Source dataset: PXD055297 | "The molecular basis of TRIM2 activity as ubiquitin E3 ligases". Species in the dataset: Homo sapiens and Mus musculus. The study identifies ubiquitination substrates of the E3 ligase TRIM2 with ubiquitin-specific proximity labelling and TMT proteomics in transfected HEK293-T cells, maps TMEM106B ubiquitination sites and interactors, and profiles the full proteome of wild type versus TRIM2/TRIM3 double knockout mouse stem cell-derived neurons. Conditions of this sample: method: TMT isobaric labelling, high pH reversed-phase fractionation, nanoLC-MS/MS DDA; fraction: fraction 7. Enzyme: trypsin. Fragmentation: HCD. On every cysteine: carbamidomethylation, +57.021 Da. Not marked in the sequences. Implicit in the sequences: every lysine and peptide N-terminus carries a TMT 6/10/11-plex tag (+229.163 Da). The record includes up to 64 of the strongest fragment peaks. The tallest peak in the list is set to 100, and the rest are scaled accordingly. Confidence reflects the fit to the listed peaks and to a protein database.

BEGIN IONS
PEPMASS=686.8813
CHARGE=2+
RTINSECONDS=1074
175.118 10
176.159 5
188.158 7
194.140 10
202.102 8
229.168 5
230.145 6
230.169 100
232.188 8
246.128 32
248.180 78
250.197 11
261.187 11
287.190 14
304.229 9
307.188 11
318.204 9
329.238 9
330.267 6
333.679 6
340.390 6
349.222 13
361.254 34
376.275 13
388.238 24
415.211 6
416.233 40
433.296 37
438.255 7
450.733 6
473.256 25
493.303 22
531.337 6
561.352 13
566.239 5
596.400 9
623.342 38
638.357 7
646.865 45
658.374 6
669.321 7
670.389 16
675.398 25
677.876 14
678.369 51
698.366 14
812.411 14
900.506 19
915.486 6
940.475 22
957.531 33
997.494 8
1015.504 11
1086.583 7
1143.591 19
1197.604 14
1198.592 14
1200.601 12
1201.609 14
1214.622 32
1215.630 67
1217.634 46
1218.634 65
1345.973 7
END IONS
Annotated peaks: 230.169 cleaved tag; 678.369 precursor-NH3^2+; 416.233 b(2); 433.296 y(2); 957.531 y(7); 675.398 y(4); 473.256 b(3); 388.238 a(2); 940.475 b(7); 900.506 y(6); 677.876 precursor-H2O^2+; 698.366 b(5); 287.190 b(1); 812.411 b(6); 376.275 y(1); 561.352 y(3); 997.494 b(8); 1086.583 y(8); 658.374 y(4)-NH3
Possible sequences:
1) GEGPQNQGK (prob. 0.99)
Modified residues: only the fixed ones | Chemical formula: C52[13C]8H99N15[15N]2O19 | Calculated mass: 1371.7512 Da | Error: -2.3 ppm | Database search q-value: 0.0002 | Source protein: Ribosome-binding protein 1 (Rrbp1, Q99PL5) | Species: Mus musculus | Precursor neutral mass: 1371.748 Da | Residues the ladder does not order: P4-Q5